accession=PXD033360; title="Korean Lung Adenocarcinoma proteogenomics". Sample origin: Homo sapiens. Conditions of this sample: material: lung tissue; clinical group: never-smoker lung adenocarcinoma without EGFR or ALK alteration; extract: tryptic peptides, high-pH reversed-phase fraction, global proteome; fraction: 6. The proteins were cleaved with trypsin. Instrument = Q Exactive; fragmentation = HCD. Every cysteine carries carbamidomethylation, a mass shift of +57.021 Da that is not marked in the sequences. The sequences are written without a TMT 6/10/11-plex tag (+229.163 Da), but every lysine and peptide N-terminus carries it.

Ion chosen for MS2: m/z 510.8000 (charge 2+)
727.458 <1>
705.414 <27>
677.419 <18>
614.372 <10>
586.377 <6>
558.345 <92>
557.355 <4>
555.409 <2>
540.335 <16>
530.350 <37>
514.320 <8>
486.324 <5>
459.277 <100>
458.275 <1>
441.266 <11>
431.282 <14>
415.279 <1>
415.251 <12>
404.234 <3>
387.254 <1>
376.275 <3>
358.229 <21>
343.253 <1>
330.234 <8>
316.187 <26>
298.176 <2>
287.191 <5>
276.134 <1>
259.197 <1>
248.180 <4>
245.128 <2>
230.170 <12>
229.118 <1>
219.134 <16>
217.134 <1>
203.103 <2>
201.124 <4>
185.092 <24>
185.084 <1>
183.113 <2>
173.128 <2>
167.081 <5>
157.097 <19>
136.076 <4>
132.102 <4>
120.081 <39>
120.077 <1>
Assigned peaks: 132.102 -> y1+ | 219.134 -> y2+ | 316.187 -> y3+ | 287.191 -> b1+ | 358.229 -> b2+ | 459.277 -> b3+ | 558.345 -> b4+ | 705.414 -> b5+ | 201.124 -> y2-H2O+ | 298.176 -> y3-H2O+ | 441.266 -> b3-H2O+ | 540.335 -> b4-H2O+ | 259.197 -> a1+ | 330.234 -> a2+ | 431.282 -> a3+ | 530.350 -> a4+ | 677.419 -> a5+ | 157.097 -> int. PS-CO | 167.081 -> int. PS-H2O | 185.092 -> int. PS | 217.134 -> int. FP-CO | 245.128 -> int. FP | 120.081 -> imm F | 230.170 -> cleaved tag
Top candidate: GATVFPSL (high, 99%)
Modified residues: only the fixed ones | Precursor mass error: +0.0 ppm | Explained intensity: 87% | Bond coverage: 7 of 7 | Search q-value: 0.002 | Source protein: Mucin-5AC (MUC5AC, P98088) | Location: 56-63 | Species: Homo sapiens | Termini: one end was not made by the enzyme